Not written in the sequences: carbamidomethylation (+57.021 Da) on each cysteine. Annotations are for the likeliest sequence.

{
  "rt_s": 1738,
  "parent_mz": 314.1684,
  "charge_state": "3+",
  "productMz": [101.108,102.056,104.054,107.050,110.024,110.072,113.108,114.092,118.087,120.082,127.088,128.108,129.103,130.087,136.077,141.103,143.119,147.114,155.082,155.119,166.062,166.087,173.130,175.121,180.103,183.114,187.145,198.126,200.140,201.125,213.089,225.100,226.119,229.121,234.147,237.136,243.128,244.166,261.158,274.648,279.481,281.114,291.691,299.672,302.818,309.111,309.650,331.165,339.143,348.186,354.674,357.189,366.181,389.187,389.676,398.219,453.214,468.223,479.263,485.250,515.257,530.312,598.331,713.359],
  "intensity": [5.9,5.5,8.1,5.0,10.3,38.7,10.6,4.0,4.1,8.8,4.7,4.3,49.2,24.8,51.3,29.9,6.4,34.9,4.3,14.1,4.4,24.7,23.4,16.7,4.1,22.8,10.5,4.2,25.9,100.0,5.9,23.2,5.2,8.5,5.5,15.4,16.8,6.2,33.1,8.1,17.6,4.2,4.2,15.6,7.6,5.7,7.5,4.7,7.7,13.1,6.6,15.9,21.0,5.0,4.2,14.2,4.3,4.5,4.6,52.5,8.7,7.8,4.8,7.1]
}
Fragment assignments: [(101.108, "Imm-K"), (110.072, "Imm-H"), (129.103, "y1-H2O+"), (130.087, "y1-NH3+"), (147.114, "y1+"), (200.140, "a2+"), (243.128, "y4++"), (261.158, "y2+"), (299.672, "y5++"), (339.143, "internal SHN"), (348.186, "y6-H2O++"), (357.189, "y6++"), (389.187, "b7-NH3++"), (398.219, "y3+"), (453.214, "internal DLSH"), (468.223, "y4-NH3+"), (485.250, "y4+"), (598.331, "y5+"), (713.359, "y6+")]
Possible peptides:
1. NLDLSHNK (99%)
Modifications: none; Formula: C39H65N13O14; Monoisotopic mass: 939.4774 Da; Cleavages seen: 6 of 7; Observed mass: 939.483 Da; Order not shown by the fragments: N1-L2

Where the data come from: Organism of origin: Bombyx mori. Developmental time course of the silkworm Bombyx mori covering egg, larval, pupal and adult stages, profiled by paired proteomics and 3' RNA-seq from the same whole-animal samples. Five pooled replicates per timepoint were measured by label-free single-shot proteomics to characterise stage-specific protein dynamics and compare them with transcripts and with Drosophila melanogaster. Sample conditions: material: whole animal; time: egg, freshly laid (white); stage: egg. The protein sample was treated with trypsin for digestion. Instrument: Orbitrap Exploris 480; fragmentation: HCD.